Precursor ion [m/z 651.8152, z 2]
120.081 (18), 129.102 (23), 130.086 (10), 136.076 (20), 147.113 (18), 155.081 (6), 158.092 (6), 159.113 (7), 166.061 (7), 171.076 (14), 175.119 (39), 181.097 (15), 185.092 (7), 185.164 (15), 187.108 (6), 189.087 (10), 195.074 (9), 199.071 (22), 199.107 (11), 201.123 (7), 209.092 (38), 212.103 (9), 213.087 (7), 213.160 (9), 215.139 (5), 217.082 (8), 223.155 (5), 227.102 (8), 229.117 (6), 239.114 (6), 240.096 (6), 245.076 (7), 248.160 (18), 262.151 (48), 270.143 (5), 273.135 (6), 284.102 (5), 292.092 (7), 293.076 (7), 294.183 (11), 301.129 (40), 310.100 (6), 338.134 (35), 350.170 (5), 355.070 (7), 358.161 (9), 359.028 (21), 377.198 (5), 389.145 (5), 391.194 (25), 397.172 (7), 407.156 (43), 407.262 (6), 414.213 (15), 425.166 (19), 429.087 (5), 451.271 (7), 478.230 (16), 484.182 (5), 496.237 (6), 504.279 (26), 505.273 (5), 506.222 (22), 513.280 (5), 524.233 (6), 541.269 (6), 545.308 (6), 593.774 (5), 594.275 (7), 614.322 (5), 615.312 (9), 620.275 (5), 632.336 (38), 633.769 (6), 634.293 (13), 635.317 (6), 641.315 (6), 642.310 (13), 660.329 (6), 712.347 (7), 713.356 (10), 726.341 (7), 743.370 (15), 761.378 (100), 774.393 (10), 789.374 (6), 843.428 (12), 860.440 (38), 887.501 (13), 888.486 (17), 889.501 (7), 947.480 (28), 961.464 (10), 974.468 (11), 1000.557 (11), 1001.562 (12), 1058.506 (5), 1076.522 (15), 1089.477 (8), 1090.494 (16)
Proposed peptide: EPESVEQLESR, probability 0.99
Modified residues: none; Formula: C53H87N15O23; Calculated mass: 1301.6099 Da; Share of listed intensity explained: 40%; Backbone bonds with an ion: 9 of 10; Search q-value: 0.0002; Organism: Homo sapiens; Precursor neutral mass: 1301.616 Da; Order taken from the database: E1-P2
Assigned peaks: 761.378 = y6, 262.151 = y2, 175.119 = y1, 632.336 = y5, 209.092 = b2-H2O, 860.440 = y7, 338.134 = b3-H2O, 947.480 = y8, 504.279 = y4, 391.194 = y3, 425.166 = b4-H2O, 1076.522 = y9, 743.370 = y6-H2O, 843.428 = y7-NH3, 199.107 = a2, 615.312 = y5-NH3, 227.102 = b2, 158.092 = y1-NH3, 524.233 = b5-H2O, 614.322 = y5-H2O, 1058.506 = y9-H2O

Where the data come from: The sample material stems from Homo sapiens. Bacteria cross-linked to magnetic beads infected HBMECs (4 h); cells lysed by needle, bacteria-containing vesicles isolated magnetically, boiled in SDS buffer, SDS-PAGE; LC-MS/MS on Q Exactive HF, Proteome Discoverer. Sample conditions: strain: HBMEC (human brain microvascular endothelial cells). Digestion: trypsin. Tandem mass spectra were obtained on Q Exactive HF by means of HCD fragmentation.